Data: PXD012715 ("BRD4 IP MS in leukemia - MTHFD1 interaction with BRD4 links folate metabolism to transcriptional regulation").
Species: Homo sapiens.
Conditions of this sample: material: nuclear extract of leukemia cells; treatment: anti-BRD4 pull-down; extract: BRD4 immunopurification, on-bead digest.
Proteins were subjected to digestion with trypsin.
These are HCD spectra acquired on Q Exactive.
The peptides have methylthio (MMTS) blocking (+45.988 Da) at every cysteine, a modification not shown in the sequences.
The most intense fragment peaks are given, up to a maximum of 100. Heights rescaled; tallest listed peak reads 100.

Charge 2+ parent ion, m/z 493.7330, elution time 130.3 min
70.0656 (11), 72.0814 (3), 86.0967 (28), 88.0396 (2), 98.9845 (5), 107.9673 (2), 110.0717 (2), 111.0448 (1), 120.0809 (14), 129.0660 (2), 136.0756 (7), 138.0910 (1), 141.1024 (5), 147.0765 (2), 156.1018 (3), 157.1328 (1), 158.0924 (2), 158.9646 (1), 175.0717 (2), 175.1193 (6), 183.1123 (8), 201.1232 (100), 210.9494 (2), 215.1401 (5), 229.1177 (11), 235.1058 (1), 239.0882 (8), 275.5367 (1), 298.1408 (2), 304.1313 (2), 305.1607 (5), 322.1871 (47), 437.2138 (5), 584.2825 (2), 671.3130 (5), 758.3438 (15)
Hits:
1. DLSSFDFR (prob. 99%)
PTMs: none; Chemical formula: C44H63N11O15; Calculated monoisotopic mass: 985.4505 Da; Bond coverage: 6 of 7; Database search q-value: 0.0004; From protein: Methyl-CpG-binding domain protein 2 (MBD2, Q9UBB5); Measured neutral mass: 985.451 Da; Residues the ladder does not order: D1-L2
Fragment ions: 86.0967 [imm. L/I]; 88.0396 [a1]; 120.0809 [imm. F]; 147.0765 [int(SS-CO)]; 158.0924 [y1-NH3]; 175.0717 [int(SS)]; 175.1193 [y1]; 201.1232 [a2]; 229.1177 [b2]; 235.1058 [int(SF)]; 298.1408 [b3-H2O]; 305.1607 [y2-NH3]; 322.1871 [y2]; 437.2138 [y3]; 584.2825 [y4]; 671.3130 [y5]; 758.3438 [y6]